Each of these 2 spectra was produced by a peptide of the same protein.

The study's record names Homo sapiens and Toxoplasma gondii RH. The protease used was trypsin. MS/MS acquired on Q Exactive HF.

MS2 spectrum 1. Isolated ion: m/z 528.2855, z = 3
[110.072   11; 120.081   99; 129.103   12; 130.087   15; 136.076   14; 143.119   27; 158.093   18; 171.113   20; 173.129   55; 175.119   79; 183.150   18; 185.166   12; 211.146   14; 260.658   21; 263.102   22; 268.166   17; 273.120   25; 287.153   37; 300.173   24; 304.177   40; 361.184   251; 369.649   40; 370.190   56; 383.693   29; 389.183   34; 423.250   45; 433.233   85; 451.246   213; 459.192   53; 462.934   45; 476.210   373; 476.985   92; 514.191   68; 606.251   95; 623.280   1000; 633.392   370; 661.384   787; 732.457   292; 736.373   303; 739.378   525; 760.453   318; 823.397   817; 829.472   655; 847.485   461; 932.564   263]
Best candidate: FRFPLVSIFDADR
Match probability: 99%
Labelled peaks: 120.081 F immonium; 158.093 y1-NH3; 175.119 y1; 183.150 int. PL-CO; 211.146 int. PL; 263.102 int. FD; 273.120 y2-NH3; 287.153 b2-NH3; 304.177 b2; 361.184 y3; 423.250 a3; 433.233 b3-H2O; 451.246 b3; 476.210 y4; 606.251 y5-NH3; 623.280 y5; 633.392 a5; 661.384 b5; 732.457 a6; 760.453 b6; 823.397 y7; 829.472 b7-H2O; 847.485 b7

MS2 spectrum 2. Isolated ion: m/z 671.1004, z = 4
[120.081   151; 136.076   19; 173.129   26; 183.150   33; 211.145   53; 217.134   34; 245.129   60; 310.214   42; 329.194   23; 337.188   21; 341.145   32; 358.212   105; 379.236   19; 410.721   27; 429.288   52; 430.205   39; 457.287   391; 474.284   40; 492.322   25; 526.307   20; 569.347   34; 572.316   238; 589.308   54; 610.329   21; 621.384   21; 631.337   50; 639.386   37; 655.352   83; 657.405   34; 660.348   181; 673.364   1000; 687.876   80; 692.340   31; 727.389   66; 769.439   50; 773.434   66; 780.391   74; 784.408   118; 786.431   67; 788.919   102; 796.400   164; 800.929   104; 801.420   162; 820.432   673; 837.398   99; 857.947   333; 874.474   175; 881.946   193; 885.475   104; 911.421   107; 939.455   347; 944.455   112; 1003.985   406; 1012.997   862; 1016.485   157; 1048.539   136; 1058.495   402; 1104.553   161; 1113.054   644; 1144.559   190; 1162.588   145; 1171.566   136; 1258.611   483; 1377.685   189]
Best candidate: FPLVSIFDADRLPENFFTDGRPK
Match probability: 99%
Labelled peaks: 120.081 F immonium; 217.134 a2; 245.129 b2; 310.214 int. PLV; 337.188 y6^2+; 341.145 int. PEN; 358.212 b3; 410.721 y7^2+; 429.288 a4; 430.205 int. TDGR; 457.287 b4; 526.307 b5-H2O; 572.316 y5; 631.337 b11^2+; 639.386 b6-H2O; 655.352 y6-H2O; 657.405 b6; 673.364 y6; 687.876 b12^2+; 727.389 b13-H2O^2+; 788.919 y13^2+; 800.929 b14^2+; 820.432 y7; 857.947 b15^2+; 881.946 y15^2+; 939.455 y16^2+; 1003.985 y17-H2O^2+; 1012.997 y17^2+; 1113.054 b19^2+; 1162.588 y20^2+
Probable co-eluting peptide: LPFYEEGPTVTLADLWR, charge 3, m/z 669.68; its peaks: 211.145 b2; 474.284 y3; 589.308 y4; 660.348 y5; 773.434 y6

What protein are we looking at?
protein disulfide-isomerase (BN1205_064730, B9PM19, Toxoplasma gondii).

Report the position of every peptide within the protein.
FRFPLVSIFDADR (318-330), FPLVSIFDADRLPENFFTDGRPK (320-342).

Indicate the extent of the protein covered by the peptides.
Of 622 residues, they cover 25 (4%).